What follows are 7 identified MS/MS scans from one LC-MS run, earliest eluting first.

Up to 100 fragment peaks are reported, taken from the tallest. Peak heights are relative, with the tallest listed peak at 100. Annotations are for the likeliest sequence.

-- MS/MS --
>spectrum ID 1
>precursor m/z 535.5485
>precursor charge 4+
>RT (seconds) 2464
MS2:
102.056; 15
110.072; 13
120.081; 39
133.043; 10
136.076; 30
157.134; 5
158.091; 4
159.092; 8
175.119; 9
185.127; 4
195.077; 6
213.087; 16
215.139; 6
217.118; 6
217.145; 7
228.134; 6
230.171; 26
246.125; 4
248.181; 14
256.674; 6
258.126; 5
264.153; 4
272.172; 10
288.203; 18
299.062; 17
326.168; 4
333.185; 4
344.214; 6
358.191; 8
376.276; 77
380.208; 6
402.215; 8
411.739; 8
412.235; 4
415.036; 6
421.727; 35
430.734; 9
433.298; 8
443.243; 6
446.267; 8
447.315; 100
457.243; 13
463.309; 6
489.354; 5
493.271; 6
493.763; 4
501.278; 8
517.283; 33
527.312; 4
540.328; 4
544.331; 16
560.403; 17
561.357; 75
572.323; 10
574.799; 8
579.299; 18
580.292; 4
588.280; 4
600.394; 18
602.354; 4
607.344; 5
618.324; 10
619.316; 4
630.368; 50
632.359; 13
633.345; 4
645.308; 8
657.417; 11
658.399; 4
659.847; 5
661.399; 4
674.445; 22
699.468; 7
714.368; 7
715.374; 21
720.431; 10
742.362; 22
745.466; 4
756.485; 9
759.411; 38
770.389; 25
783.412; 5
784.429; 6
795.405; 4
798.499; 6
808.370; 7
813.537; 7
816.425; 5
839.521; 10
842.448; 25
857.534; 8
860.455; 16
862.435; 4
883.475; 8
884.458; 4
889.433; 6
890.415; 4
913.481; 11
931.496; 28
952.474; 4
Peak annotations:
447.315  y2
376.276  y1
136.076  imm(Y)
230.171  cleaved tag
715.374  y10-NH3++
560.403  y3
102.056  imm(E)
110.072  imm(H)
411.739  b5++
574.799  b7++
493.271  b6++
659.847  b9++
783.412  y11-H2O++
Matches: {"(tmt)-VNIHEYYLGNM(ox)LAK(tmt)": "fairly confident"}
Probable second peptide in the scan: (tmt)-YGEYFPGTGDLR/3 at m/z 535.27, with y1 175.119, y2 288.203, b3 579.299, y6 618.324, b4 742.362, b5 889.433

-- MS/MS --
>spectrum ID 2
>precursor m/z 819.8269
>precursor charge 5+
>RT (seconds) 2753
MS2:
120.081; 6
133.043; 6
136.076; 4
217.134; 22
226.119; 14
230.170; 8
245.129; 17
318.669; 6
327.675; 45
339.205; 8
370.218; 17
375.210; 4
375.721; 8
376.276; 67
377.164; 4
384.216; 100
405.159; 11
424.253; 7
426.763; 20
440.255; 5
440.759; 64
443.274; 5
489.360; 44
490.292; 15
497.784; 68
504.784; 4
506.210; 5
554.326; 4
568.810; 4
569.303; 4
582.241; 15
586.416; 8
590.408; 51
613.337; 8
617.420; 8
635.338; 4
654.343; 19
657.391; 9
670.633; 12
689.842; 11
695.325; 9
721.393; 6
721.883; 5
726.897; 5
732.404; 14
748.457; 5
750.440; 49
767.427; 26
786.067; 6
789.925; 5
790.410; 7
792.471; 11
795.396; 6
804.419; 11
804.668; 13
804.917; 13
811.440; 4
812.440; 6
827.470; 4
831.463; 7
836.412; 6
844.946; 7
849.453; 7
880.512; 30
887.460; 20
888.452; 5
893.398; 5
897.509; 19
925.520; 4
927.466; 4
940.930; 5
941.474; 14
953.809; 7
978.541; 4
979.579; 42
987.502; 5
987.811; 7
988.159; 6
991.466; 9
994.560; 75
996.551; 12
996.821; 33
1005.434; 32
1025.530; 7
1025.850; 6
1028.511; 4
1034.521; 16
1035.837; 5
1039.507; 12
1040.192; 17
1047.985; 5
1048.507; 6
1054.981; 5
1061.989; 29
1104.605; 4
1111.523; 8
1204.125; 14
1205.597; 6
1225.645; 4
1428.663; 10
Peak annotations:
384.216  b5++
994.560  y6
497.784  y6++
376.276  y1
440.759  b6++
590.408  y3
750.440  y4
327.675  b4++
489.360  y2
979.579  b7
996.821  b24+++
880.512  b6
767.427  b5
217.134  internal PF-CO
897.509  y5
654.343  b4
245.129  internal PF
1034.521  b25+++
582.241  internal PPEEE
490.292  b7++
1204.125  b19++
226.119  internal PQ
1039.507  y24+++
405.159  internal PFC(cam)
695.325  internal PPEEEI
375.721  y4++
339.205  internal PQL
230.170  cleaved tag
844.946  y12++
424.253  b2
953.809  b23+++
133.043  imm(C(cam))
120.081  imm(F)
318.669  b4-H2O++
440.255  y5-H2O++
506.210  internal PFC(cam)T
136.076  imm(Y)
554.326  y7++
375.210  b5-H2O++
Matches: {"(tmt)-GHTEIIVPQLTESYNSHRDPPEEEIPFC(cam)TLK(tmt)": "fairly confident"}

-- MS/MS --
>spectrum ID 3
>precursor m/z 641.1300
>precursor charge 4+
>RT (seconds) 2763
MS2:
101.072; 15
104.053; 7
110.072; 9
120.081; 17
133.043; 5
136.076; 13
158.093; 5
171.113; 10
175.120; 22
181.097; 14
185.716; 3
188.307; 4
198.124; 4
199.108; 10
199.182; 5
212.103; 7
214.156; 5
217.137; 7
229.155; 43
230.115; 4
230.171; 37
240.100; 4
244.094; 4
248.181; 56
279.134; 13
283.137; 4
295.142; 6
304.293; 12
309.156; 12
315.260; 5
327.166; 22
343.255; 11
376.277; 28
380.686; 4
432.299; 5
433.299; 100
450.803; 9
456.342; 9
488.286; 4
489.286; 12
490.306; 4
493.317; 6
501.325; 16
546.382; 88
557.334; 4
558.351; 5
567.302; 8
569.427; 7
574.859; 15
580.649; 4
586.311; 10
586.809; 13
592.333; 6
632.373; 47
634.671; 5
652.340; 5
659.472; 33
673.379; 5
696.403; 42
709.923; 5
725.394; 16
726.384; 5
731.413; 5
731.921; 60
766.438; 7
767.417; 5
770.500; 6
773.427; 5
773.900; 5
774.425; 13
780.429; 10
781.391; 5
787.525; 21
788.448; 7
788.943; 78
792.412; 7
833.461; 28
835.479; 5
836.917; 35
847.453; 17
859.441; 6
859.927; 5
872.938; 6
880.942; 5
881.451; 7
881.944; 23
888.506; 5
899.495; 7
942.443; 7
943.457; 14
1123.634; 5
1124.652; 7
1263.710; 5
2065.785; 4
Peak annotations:
433.299  y2
546.382  y3
788.943  b10++
731.921  b9++
632.373  b7++
696.403  b8++
230.171  cleaved tag
659.472  y4
376.277  y1
327.166  internal PTQ
787.525  y5
120.081  imm(F)
501.325  b5++
574.859  b6++
101.072  imm(Q)
181.097  internal PT-H2O
309.156  internal PTQ-H2O
780.429  b10-NH3++
171.113  internal LG
199.108  internal PT
450.803  b4++
212.103  internal NP
770.500  y5-NH3
493.317  y7++
244.094  internal DQ
230.115  internal TQ
Matches: {"(tmt)-K(tmt)EALTFDQANPTQILGK(tmt)": "confident"}

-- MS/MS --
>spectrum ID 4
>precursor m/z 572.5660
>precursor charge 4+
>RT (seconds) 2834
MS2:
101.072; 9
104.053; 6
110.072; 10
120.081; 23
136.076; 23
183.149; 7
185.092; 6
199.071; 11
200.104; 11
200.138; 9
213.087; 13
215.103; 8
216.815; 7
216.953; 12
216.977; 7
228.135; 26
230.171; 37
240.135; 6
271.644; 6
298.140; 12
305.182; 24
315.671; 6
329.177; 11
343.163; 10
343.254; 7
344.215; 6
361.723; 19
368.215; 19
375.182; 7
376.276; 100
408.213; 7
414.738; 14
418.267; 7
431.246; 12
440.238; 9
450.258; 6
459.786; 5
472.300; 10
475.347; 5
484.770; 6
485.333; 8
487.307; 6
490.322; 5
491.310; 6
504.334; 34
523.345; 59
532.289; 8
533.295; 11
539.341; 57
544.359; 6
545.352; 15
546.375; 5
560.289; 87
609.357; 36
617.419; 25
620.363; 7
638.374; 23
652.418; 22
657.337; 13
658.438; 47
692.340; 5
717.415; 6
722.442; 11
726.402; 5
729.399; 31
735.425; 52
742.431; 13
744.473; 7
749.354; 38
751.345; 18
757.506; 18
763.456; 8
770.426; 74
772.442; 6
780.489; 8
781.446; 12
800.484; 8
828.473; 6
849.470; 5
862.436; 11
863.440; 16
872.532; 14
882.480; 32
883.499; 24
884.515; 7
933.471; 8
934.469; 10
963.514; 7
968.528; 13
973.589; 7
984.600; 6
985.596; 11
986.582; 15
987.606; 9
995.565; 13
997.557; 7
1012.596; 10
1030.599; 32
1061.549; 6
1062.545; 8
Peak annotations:
376.276  y1
560.289  b3
770.426  b5
523.345  y2
735.425  y4
230.171  cleaved tag
883.499  b6
120.081  imm(F)
638.374  y3
368.215  y4++
657.337  b4
742.431  a5
431.246  b2
343.163  internal NLD
532.289  a3
997.557  b7
620.363  y3-H2O
963.514  y6
717.415  y4-H2O
344.215  b1
849.470  y5
Matches: {"(tmt)-NSEPLINLDVNNPDFK(tmt)": "confident"}
Probable second peptide in the scan: (tmt)-LEHLITELVHQR/3 at m/z 573.00, with y3 440.238, b2 472.300, b3 609.357, b4 722.442, y7 882.480, y8 995.565

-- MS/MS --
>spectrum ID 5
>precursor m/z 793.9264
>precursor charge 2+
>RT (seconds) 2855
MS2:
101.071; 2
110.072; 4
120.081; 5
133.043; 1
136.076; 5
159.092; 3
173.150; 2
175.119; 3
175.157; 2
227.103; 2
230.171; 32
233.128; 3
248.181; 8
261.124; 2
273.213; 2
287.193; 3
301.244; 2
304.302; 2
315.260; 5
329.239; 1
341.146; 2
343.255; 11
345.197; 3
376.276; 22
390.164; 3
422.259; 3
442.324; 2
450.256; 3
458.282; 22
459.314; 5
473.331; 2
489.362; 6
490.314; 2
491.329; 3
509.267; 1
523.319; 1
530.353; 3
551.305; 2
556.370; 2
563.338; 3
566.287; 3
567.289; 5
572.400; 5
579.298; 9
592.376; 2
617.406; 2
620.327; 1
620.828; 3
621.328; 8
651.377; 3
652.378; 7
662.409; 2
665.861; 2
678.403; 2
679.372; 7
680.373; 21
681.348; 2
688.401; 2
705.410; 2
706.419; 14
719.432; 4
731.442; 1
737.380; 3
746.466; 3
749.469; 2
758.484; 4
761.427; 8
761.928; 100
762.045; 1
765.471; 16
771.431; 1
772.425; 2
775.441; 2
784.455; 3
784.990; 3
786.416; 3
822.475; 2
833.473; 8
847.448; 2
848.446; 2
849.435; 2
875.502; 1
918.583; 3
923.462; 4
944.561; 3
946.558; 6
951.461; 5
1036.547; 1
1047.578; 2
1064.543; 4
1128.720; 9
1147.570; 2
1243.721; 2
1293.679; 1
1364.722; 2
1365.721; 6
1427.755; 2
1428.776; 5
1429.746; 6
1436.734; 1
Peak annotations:
761.928  parent-CH4SO++
230.171  cleaved tag
376.276  y1
579.298  b3
459.314  y2-CH4SO
136.076  imm(Y)
951.461  b5
572.400  y3-CH4SO
923.462  a5
1064.543  b6
944.561  y5-CH4SO
159.092  imm(W)
422.259  a2
450.256  b2
287.193  b1
822.475  y4
551.305  a3
1036.547  a6
Matches: {"(tmt)-GYEWWLM(ox)K(tmt)": "fairly confident"}

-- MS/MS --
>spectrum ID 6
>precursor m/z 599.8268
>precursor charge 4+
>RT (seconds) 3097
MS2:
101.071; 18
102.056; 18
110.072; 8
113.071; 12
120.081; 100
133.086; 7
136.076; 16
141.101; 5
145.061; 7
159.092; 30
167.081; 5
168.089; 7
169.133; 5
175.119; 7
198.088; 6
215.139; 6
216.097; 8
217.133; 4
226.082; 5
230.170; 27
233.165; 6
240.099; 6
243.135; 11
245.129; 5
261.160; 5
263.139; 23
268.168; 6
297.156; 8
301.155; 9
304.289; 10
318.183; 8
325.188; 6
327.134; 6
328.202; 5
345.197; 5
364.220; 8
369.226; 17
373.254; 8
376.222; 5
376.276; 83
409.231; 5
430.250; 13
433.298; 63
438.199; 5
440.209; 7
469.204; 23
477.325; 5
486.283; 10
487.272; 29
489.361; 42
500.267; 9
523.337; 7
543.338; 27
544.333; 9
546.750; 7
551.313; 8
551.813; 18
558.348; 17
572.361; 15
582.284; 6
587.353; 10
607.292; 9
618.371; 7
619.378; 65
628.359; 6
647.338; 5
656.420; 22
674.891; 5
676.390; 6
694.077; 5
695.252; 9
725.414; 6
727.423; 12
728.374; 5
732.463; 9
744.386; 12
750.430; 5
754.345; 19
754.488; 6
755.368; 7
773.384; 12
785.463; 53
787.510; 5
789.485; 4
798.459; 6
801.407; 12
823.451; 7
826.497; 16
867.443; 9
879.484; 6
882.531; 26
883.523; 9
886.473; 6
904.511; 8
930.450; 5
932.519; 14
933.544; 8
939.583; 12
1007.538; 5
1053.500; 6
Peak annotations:
120.081  imm(F)
376.276  y1
619.378  y3-NH3
785.463  b5
489.361  y2
543.338  b3
230.170  cleaved tag
656.420  b4
102.056  imm(E)
101.071  imm(Q)
932.519  b6
430.250  b2
879.484  y5
750.430  y4
1007.538  y6
Matches: {"(tmt)-AELLEFLESQQENM(ox)IK(tmt)": "confident"}

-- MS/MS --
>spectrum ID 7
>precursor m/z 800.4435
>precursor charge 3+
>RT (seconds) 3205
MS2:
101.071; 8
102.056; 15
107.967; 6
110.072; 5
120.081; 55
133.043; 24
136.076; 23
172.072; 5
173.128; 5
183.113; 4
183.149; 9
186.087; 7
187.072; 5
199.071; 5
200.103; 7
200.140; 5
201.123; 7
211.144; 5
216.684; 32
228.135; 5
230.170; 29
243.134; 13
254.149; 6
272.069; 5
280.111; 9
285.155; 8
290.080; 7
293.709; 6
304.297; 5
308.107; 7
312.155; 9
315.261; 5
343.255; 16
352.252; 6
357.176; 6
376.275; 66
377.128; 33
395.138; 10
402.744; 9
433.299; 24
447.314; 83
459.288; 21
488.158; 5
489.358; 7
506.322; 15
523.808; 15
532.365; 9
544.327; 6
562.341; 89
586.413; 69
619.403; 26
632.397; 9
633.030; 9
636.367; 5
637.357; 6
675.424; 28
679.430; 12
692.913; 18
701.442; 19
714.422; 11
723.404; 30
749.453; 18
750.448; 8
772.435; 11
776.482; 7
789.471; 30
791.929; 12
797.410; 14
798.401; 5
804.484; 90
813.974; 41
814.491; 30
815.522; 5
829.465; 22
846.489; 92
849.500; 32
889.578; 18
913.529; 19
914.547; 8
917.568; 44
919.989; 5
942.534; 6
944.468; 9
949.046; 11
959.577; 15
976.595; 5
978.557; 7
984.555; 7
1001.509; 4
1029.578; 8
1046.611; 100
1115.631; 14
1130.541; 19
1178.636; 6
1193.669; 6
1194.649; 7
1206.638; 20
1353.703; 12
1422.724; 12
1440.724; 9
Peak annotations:
1046.611  b7
846.489  y6
804.484  b5
562.341  y3
447.314  y2
376.275  y1
120.081  imm(F)
917.568  b6
377.128  internal C(cam)FS-H2O
789.471  y5
230.170  cleaved tag
675.424  y4
619.403  b3
133.043  imm(C(cam))
136.076  imm(Y)
829.465  y6-NH3
1206.638  b8
889.578  a6
343.255  b1
506.322  b2
959.577  y7
102.056  imm(E)
523.808  y8++
243.134  internal LE
1353.703  b9
1422.724  b10-H2O
772.435  y5-NH3
395.138  internal C(cam)FS
280.111  internal C(cam)F-CO
1440.724  b10
1029.578  b7-NH3
101.071  imm(Q)
285.155  internal LGN
186.087  internal GQ
308.107  internal C(cam)F
290.080  internal EC(cam)
201.123  internal SL
1193.669  y9
544.327  y3-H2O
172.072  internal GN
272.069  internal EC(cam)-H2O
315.261  a1
228.135  internal NL
187.072  internal DA
200.140  internal NL-CO
173.128  internal SL-CO
183.113  internal SL-H2O
Matches: {"(tmt)-IYLGQLEC(cam)FSLGNLDAK(tmt)": "confident"}

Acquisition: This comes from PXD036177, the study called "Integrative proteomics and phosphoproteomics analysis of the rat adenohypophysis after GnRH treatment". Sample organism: Rattus norvegicus. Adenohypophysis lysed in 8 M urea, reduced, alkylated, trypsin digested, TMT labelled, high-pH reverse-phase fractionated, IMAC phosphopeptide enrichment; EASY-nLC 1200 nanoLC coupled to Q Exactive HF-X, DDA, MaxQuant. The sample: material: adenohypophysis; multiplexed conditions: negative control and GnRH (gonadorelin) treated. Protease for the digest: trypsin. Dissociation method: HCD.